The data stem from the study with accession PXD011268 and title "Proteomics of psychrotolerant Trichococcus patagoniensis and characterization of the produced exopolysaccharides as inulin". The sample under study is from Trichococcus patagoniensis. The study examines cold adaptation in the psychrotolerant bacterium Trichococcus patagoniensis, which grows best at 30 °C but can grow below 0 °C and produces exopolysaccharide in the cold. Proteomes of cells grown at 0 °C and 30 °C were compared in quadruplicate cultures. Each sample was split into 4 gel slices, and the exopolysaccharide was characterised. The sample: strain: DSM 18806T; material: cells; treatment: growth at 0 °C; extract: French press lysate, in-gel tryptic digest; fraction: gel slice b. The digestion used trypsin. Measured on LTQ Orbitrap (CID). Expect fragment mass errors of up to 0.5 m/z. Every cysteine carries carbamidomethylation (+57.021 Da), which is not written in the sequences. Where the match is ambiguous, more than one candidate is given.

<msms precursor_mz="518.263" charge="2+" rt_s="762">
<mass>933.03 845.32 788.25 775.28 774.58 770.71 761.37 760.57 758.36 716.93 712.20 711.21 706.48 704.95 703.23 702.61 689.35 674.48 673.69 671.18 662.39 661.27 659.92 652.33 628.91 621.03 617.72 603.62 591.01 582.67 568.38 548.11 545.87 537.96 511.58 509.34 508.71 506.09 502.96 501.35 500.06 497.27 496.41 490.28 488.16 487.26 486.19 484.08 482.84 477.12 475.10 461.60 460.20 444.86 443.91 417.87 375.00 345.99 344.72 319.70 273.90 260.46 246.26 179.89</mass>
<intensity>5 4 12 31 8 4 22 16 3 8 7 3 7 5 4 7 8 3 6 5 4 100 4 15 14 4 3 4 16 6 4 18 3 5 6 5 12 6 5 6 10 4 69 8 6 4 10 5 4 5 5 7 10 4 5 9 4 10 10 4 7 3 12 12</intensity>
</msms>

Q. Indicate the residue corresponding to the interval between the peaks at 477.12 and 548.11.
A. They sit 70.99 apart, and that matches alanine (A) (residue mass 71.04).

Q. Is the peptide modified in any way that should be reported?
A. Yep: oxidation on M2.

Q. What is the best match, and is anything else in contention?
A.
#1 IM(ox)NLANDTK [0.99]

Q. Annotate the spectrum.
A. 477.12: y4; 548.11: y5; 661.27: y6; 775.28: y7; 375.00: b3; 488.16: b4; 788.25: b7; 345.99: y3-NH3; 758.36: y7-NH3; 460.20: y4-NH3 or a4; 662.39: y6 isotope

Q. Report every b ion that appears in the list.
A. b3, b4 and b7.

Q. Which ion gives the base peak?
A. The ion at m/z 661.27 is y6, corresponding to the last 6 residues (LANDTK), charge 1+.